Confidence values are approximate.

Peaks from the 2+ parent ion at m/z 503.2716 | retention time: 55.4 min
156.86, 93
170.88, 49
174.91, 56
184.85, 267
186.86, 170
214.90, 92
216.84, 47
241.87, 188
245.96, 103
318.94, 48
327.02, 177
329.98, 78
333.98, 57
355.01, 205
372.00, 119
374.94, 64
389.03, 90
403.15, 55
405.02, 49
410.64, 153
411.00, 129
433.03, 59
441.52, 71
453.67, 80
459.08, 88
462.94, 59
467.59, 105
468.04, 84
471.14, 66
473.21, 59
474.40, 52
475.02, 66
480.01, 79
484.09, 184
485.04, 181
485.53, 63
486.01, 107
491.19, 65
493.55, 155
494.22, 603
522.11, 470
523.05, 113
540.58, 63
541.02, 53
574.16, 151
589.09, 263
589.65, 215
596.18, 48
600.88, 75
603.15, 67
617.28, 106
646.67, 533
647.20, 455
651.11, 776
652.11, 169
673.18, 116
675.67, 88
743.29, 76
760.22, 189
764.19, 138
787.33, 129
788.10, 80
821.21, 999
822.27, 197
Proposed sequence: ALGLEFEAR
Chance of being right: 99%
Next best: none close
Chemical formula: C45H72N12O14
Theoretical neutral mass: 1004.5291 Da
Precursor error: -0.4 ppm
Order taken from the database: none
Identified fragments:
156.86, 93 [a(2) or y(1)-H2O]
170.88, 49 [none]
174.91, 56 [y(1)]
184.85, 267 [b(2)]
186.86, 170 [none]
214.90, 92 [none]
216.84, 47 [none]
241.87, 188 [b(3)]
245.96, 103 [y(2)]
318.94, 48 [none]
327.02, 177 [a(4)]
329.98, 78 [none]
333.98, 57 [none]
355.01, 205 [b(4)]
372.00, 119 [none]
374.94, 64 [y(3)]
389.03, 90 [none]
403.15, 55 [none]
405.02, 49 [none]
410.64, 153 [none]
411.00, 129 [y(7)²⁺]
433.03, 59 [none]
441.52, 71 [none]
453.67, 80 [none]
459.08, 88 [none]
462.94, 59 [none]
467.59, 105 [y(8)²⁺]
468.04, 84 [none]
471.14, 66 [none]
473.21, 59 [none]
474.40, 52 [none]
475.02, 66 [none]
480.01, 79 [none]
484.09, 184 [b(5)]
485.04, 181 [none]
485.53, 63 [none]
486.01, 107 [none]
491.19, 65 [none]
493.55, 155 [none]
494.22, 603 [p-H2O²⁺]
522.11, 470 [y(4)]
523.05, 113 [y(4)+i]
540.58, 63 [none]
541.02, 53 [none]
574.16, 151 [none]
589.09, 263 [none]
589.65, 215 [none]
596.18, 48 [none]
600.88, 75 [none]
603.15, 67 [a(6)]
617.28, 106 [none]
646.67, 533 [none]
647.20, 455 [none]
651.11, 776 [y(5)]
652.11, 169 [y(5)+i]
673.18, 116 [none]
675.67, 88 [none]
743.29, 76 [none]
760.22, 189 [b(7)]
764.19, 138 [y(6)]
787.33, 129 [none]
788.10, 80 [none]
821.21, 999 [y(7)]
822.27, 197 [y(7)+i]

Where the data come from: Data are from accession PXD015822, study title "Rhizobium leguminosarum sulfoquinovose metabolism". Species: Rhizobium cf. leguminosarum. Sample conditions: material: whole cell lysate; treatment: sulfoquinovose. Digestion of the proteins employed trypsin. Peptides were fragmented with CID and the spectra were recorded on LTQ Orbitrap Elite. Expect fragment mass errors of up to 0.5 m/z.